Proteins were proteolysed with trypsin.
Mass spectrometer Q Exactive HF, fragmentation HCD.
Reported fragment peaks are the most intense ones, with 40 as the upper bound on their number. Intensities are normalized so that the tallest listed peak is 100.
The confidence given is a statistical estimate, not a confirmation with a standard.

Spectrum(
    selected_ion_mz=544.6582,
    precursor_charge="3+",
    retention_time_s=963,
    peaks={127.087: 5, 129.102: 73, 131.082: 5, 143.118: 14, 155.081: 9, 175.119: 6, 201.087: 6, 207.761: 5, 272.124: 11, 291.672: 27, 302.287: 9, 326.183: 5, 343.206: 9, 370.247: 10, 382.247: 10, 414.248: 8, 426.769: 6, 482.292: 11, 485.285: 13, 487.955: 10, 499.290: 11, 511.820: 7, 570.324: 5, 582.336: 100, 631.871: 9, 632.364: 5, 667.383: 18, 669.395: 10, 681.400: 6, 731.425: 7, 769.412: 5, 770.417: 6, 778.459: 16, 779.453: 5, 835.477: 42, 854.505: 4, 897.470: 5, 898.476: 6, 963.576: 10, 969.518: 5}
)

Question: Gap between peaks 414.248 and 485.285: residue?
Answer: A difference of 71.037 is observed; it matches alanine (A), residue mass 71.037.

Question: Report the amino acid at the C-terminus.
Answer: Arginine [R].

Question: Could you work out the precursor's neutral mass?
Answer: Evaluating 3 × (m/z − 1.00728) gives 1630.953 Da.

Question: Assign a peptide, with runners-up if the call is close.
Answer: {"GLKAEAVKGPVPAAPAR": "99%"}

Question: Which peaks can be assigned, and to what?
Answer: int GP-CO 127.087, a2 143.118, int GP 155.081, y1 175.119, int AE 201.087, int AEA 272.124, y6^2 291.672, y3-NH3 326.183, y3 343.206, b4 370.247, int VKGP 382.247, y4 414.248, y10^2 482.292, y5 485.285, y15^3 487.955, b5 499.290, b6 570.324, y6 582.336, y13^2 631.871, y14^2 667.383, b7 669.395, y7 681.400, y15^2 731.425, y8 778.459, y16-NH3^2 779.453, y9 835.477, b9 854.505, y10 963.576